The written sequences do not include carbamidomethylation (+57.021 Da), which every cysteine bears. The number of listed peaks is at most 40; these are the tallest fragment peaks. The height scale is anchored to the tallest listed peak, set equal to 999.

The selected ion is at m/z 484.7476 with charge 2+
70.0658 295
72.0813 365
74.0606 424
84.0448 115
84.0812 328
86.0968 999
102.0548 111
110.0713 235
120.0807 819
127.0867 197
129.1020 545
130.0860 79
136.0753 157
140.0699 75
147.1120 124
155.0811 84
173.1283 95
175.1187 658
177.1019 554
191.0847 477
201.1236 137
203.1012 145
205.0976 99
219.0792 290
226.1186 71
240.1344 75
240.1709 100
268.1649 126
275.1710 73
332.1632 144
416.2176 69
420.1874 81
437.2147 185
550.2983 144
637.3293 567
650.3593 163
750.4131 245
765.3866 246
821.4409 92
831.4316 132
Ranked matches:
  M[Oxidation]ALSIFDR - high
Mods: oxidation on M1 | Formula: C42H69N11O13S | Theoretical neutral mass: 967.4797 Da | Matched intensity: 51% | Protein match: lysoplasmalogenase (DPMN_094570, A0A9D4R226) | Position in protein: 6-13 | Taxon: Dreissena polymorpha
Identified fragments: y1 +R 175.1187, y3 +FD 437.2147, y4 +I 550.2983, y5 +S 637.3293, y6 +L 750.4131, b2 +M[Oxidation]A 219.0792, b3 +L 332.1632, y3-NH3 420.1874, b2-CH4SO 155.0811, b3-CH4SO 268.1649, a2 191.0847, int LS-CO 173.1283, int LS 201.1236, immonium L/I 86.0968, immonium F 120.0807

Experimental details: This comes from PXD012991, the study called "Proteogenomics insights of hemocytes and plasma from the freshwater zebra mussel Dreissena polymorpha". This one is from Dreissena polymorpha. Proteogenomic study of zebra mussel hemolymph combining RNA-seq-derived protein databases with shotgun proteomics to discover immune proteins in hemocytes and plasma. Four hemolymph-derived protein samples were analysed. Proteins were subjected to digestion with trypsin. The instrument used was Q Exactive.